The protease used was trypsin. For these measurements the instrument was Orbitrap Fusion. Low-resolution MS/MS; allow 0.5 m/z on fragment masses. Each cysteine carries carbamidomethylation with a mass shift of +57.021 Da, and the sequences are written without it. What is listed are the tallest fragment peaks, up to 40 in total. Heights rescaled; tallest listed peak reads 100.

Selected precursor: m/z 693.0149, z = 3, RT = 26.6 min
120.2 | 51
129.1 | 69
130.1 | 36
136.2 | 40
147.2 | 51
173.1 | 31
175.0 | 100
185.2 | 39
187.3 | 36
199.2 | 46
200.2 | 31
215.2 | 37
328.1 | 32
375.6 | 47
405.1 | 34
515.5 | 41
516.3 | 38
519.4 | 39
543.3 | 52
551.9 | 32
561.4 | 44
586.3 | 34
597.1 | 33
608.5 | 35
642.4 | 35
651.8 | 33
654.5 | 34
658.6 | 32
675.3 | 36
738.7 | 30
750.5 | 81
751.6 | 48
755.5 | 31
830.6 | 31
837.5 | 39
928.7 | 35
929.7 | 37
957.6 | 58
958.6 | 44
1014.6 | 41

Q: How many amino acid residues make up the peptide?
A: 19 residues.

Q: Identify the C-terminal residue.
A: The residue is arginine (R).

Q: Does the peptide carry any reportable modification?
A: Nope.

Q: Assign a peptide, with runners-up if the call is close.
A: VDRGDVISDGPESPHDILR (prob. 99%)

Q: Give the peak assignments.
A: 175.0: y1+ | 187.3: a2+ | 215.2: b2+ | 516.3: y4+ | 543.3: b5+ | 642.4: b6+ | 750.5: y6+ | 751.6: y6+ iso1 | 755.5: b7+ | 837.5: y7+ | 957.6: b9+ | 958.6: b9+ iso1 | 1014.6: b10+

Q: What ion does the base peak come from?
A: m/z 175.0 is assigned as y1+, that is, the last residue (R), charge 1+.